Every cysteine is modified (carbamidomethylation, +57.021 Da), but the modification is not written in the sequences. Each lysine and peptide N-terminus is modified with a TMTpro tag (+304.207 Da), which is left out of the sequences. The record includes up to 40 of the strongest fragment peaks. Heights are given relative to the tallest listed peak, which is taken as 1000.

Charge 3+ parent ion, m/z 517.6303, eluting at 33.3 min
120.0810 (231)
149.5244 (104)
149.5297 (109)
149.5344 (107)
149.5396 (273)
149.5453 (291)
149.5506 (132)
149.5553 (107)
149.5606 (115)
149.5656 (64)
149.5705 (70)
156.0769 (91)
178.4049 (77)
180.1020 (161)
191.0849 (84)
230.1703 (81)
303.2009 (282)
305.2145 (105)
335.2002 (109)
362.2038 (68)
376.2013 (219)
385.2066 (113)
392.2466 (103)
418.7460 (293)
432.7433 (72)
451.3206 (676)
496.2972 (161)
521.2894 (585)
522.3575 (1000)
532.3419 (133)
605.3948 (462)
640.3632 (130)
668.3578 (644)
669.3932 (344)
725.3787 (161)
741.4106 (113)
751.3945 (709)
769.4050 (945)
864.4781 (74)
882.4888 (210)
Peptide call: SEFTLM(ox)AK 99%
Modified residues: oxidation on M6
Chemical formula: C57[13C]14H117N11[15N]4O20S
Calculated monoisotopic mass: 1549.8671 Da
Mass error: +1.3 ppm
Backbone bonds with an ion: 7 of 7
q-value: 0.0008
Peaks accounted for:
y2	522.36
b4	769.41
b4-18	751.39
y1	451.32
b3	668.36
b2	521.29
y3-64	605.39
y3	669.39
y3-64^2+	303.20
F immonium	120.08
b5	882.49
p-64^3+	496.30
a3	640.36
a4	741.41
y3^2+	335.20
whole tag	305.21
b1	392.25
b5-18	864.48

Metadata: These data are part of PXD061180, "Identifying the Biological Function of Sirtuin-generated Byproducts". Species sampled: Homo sapiens. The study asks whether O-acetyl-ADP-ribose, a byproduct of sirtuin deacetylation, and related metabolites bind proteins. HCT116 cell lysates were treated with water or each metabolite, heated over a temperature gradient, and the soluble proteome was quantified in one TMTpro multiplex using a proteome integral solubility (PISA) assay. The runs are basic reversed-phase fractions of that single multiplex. Sample conditions: strain: HCT116; material: cell lysate; extract: soluble fraction after 48-58 °C heat gradient; multiplexed treatments: water control, O-acetyl-ADP-ribose, ADP-ribose, nicotinamide, NAD, AMP (1 mM each). The protease here was trypsin. Tandem mass spectra were obtained on Orbitrap Fusion Lumos by means of HCD fragmentation.